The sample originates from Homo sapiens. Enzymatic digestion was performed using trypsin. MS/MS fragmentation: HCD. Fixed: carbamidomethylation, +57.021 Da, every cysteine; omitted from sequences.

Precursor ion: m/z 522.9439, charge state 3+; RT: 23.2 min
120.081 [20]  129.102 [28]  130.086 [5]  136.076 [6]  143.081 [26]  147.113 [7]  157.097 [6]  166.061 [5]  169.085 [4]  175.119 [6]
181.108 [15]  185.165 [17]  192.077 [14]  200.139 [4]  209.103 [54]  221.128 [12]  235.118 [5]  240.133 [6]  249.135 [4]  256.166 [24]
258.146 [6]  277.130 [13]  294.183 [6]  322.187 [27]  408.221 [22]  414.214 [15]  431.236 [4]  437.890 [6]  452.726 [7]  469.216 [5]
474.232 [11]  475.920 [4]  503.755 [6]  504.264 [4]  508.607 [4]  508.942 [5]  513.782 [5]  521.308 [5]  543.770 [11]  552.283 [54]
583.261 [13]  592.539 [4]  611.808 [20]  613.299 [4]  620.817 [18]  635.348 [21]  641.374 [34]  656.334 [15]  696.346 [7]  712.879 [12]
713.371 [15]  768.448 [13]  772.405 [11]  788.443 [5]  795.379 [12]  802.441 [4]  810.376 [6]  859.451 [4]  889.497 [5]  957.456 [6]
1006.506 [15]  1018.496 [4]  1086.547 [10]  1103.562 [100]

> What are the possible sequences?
{"[+43.0058]-VIAHPSFHNINFK": "firm"}

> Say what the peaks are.
120.081 [Imm-F] | 129.102 [y1-H2O] | 130.086 [y1-NH3] | 143.081 [b1] | 147.113 [y1] | 181.108 [int. AH-CO] | 209.103 [int. AH] | 235.118 [int. HP] | 256.166 [b2] | 294.183 [y2] | 322.187 [int. IAH] | 408.221 [y3] | 414.214 [y10³⁺] | 437.890 [y11³⁺] | 469.216 [int. HPSF] | 503.755 [y8²⁺] | 521.308 [y4] | 543.770 [y9-NH3²⁺] | 552.283 [y9²⁺] | 583.261 [int. PSFHN] | 611.808 [y10-H2O²⁺] | 620.817 [y10²⁺] | 635.348 [y5] | 656.334 [y11²⁺] | 696.346 [int. PSFHNI] | 712.879 [y12²⁺] | 772.405 [y6] | 1006.506 [y8] | 1086.547 [y9-NH3] | 1103.562 [y9]